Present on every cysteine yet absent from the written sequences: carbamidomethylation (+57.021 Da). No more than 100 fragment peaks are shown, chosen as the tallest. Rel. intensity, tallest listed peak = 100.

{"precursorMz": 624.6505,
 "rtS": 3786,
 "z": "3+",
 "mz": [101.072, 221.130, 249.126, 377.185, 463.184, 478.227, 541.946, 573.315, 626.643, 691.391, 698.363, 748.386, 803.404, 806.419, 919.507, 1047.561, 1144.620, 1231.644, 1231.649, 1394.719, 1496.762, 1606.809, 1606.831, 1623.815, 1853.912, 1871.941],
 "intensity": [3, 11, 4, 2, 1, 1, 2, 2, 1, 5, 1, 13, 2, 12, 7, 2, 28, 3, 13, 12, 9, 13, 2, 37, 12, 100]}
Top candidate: TFQTYSPQIDSMAVKR (99%)
Molecular formula: C82H130N22O26S; Calculated monoisotopic mass: 1870.9247 Da; Matched intensity: 86%; Bonds covered: 9 of 15; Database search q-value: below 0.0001; Protein's organism: Pseudomonas fluorescens
Marked peaks:
691.391  y6
806.419  y7
919.507  y8
1047.561  y9
1144.620  y10
1231.644  y11
1394.719  y12
748.386  y13++
1623.815  y14
541.946  y14+++
249.126  b2
377.185  b3
478.227  b4
1606.809  y14-NH3
803.404  y14-H2O++
221.130  a2
1871.941  prec
101.072  imm. Q

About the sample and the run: The sample derives from Pseudomonas fluorescens. The sample: material: cells; medium: BHI broth; time: 24 h growth; extract: whole-cell lysate, tryptic digest. Proteolytic enzyme: trypsin. The peptides were measured on TripleTOF 6600.